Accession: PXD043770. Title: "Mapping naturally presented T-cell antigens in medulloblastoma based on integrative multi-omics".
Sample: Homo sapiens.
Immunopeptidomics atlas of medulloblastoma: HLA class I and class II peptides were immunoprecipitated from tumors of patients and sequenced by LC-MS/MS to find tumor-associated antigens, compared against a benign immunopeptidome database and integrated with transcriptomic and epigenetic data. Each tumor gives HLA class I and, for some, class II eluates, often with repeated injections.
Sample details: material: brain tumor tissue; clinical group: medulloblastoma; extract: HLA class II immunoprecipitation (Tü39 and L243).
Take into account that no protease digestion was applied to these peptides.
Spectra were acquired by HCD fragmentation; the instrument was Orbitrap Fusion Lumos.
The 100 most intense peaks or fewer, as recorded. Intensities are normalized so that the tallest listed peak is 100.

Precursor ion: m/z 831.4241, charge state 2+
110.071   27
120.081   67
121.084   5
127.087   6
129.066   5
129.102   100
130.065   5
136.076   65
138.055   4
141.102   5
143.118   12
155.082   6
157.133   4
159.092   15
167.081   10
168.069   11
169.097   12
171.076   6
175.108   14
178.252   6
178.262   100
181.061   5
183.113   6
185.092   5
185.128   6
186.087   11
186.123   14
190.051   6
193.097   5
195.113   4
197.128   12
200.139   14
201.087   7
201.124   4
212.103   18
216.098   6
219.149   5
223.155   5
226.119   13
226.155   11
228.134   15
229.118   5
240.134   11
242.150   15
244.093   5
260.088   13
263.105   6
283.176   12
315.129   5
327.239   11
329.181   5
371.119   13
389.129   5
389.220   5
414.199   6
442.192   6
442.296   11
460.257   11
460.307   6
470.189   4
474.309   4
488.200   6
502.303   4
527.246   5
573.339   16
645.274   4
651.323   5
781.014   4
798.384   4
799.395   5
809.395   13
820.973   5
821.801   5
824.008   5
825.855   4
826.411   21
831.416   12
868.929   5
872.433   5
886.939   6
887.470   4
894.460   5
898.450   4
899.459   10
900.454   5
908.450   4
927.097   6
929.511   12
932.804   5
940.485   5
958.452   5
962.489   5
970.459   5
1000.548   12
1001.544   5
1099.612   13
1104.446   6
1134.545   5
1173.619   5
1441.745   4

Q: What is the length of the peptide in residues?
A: Residue count: 17.

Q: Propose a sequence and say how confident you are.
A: ALGIFAINEAVESGDVG (prob. 99%)

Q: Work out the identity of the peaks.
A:
120.081,F immonium
121.084,F immonium 13C
157.133,a2
175.108,y2
185.128,b2
242.150,b3
474.309,a5
502.303,b5
573.339,b6
929.511,b9
1000.548,b10
1001.544,b10 13C
1099.612,b11

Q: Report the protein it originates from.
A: Ras GTPase-activating-like protein IQGAP1 (IQGAP1, P46940), residues 624 to 640.

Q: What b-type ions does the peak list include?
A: b2, b3, b5, b6, b9, b10 and b11.

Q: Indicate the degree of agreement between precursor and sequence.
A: The calculated value is m/z 831.4227, and the resulting error is +1.7 ppm.